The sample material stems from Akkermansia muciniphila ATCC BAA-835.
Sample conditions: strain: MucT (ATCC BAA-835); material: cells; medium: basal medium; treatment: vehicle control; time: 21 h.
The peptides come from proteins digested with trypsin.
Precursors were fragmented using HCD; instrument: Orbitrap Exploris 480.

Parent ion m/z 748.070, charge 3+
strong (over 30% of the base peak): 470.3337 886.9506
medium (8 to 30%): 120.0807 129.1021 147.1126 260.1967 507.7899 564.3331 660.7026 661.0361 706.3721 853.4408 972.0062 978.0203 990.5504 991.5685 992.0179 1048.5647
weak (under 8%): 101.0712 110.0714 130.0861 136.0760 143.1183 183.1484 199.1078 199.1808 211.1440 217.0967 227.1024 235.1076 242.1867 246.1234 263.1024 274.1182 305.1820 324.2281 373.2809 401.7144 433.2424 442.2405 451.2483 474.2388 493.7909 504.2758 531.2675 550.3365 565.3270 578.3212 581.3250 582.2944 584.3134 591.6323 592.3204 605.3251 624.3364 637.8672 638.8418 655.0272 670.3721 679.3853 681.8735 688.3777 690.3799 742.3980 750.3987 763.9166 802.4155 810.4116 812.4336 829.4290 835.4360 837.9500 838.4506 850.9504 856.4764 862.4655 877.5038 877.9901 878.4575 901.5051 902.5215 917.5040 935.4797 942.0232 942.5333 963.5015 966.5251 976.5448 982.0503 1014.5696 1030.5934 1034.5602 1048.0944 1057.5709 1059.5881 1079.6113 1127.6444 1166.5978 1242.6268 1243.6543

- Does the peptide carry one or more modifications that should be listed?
  No reportable modification.

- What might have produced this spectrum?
  FDPESFRGKVLIFTTAQSAK - 99%

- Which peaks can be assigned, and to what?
  853.4408: y8, 661.0361: y18(3+) iso1, 990.5504: y18(2+), 147.1126: y1, 120.0807: immonium F, 660.7026: y18(3+), 706.3721: y7, 129.1021: y1-H2O, 966.5251: y9, 235.1076: a2, 130.0861: y1-NH3, 263.1024: b2, 605.3251: y6, 942.5333: y17(2+) iso1, 877.5038: y16(2+), 1079.6113: y10, 305.1820: y3, 504.2758: y5, 942.0232: y17(2+), 742.3980: parent-NH3(3+), 582.2944: b10(2+), 638.8418: b11(2+), 581.3250: y11-NH3(2+), 835.4360: y8-H2O, 101.0712: immonium Q, 433.2424: y4